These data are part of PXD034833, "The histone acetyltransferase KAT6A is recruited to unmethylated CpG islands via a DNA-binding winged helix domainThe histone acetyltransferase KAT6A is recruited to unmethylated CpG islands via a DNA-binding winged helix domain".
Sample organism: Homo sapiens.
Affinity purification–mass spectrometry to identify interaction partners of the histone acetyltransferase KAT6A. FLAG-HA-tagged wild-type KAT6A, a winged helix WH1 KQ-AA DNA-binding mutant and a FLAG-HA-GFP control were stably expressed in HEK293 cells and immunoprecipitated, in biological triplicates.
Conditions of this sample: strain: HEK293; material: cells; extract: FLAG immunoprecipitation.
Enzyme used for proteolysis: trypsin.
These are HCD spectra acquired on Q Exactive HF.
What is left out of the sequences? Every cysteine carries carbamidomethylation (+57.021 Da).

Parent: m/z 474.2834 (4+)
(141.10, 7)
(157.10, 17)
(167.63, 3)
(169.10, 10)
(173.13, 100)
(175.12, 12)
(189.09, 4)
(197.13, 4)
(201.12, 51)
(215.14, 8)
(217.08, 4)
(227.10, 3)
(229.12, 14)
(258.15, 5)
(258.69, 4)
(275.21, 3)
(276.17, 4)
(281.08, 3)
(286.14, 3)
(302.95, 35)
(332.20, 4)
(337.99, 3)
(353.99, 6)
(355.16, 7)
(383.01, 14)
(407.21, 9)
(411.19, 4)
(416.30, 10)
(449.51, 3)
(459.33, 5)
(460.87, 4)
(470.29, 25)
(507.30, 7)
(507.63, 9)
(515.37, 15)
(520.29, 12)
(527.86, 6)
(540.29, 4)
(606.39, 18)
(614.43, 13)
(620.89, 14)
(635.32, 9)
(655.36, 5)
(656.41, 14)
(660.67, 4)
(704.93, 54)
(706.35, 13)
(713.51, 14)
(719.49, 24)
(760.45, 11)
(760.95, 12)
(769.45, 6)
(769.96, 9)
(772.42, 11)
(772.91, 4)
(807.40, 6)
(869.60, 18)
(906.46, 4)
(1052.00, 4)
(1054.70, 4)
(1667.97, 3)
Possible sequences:
* TVGVEPAADGKGVVVVIKR [99%]
Mods: none
Chemical formula: C84H148N24O25
Monoisotopic mass: 1893.1047 Da
Bond coverage: 12 of 18
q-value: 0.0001
Protein: Large ribosomal subunit protein eL28 (RPL28, P46779)
Residues: 48-66
Protein's organism: Homo sapiens
Order not fixed by the main ion series: T1-V2, V4-E5, A8-D9, G10-K11, G12-V13, I17-K18
Explained peaks:
m/z 141.10: internal PA-CO
m/z 157.10: internal VG
m/z 169.10: internal PA
m/z 173.13: a2
m/z 175.12: y1
m/z 201.12: b2
m/z 227.10: internal EP
m/z 229.12: internal VE
m/z 258.15: b3
m/z 286.14: internal GVE
m/z 355.16: internal PAAD
m/z 416.30: y3
m/z 470.29: y14+++
m/z 515.37: y4
m/z 527.86: y10++
m/z 614.43: y5
m/z 620.89: y12++
m/z 656.41: y13++
m/z 704.93: y14++
m/z 713.51: y6
m/z 760.45: y15-H2O++
m/z 760.95: y15-NH3++
m/z 869.60: y8
m/z 1054.70: y10